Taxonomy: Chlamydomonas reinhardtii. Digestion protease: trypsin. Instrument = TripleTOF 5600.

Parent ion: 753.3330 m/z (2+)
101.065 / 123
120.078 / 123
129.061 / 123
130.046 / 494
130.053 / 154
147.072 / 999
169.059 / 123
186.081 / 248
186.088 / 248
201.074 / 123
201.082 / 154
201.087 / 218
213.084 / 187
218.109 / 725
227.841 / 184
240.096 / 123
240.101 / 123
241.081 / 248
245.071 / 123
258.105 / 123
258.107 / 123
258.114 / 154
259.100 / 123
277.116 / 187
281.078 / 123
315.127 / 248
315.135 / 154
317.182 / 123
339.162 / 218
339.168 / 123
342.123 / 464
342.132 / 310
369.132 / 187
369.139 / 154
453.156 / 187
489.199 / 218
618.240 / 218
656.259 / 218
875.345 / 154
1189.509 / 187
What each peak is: 218.11 is y2+ +AQ | 317.18 is y3+ +V | 186.09 is b2+ +GQ | 315.13 is b3+ +E | 656.26 is b6+ +PDE | 201.09 is y2-NH3+ | 169.06 is b2-NH3+ | 342.13 is int. EPD | 489.20 is int. PDEF | 618.24 is int. PDEFE
Proposed peptide: GQEPDEFEEQVAQ, 0.80; other, 0.20
Precursor neutral mass: 1504.651 Da